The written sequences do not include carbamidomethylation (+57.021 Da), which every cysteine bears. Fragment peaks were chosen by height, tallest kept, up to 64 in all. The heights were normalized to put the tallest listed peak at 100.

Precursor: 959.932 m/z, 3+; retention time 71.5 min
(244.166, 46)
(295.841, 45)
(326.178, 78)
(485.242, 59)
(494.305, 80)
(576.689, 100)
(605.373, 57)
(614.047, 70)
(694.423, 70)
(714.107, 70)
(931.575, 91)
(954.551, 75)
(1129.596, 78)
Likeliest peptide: none found
Precursor neutral mass: 2876.774 Da

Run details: Sample source (organism): Homo sapiens. The sample: material: cells (anti-HA immunoprecipitate); genotype: HA-iRhom2 wild type; treatment: KRAS G12V expression; medium: DMEM high glucose with 10% FBS; extract: anti-HA pull-down, on-bead tryptic digest. Enzymatic digestion was performed using trypsin. Setup: Q Exactive, HCD.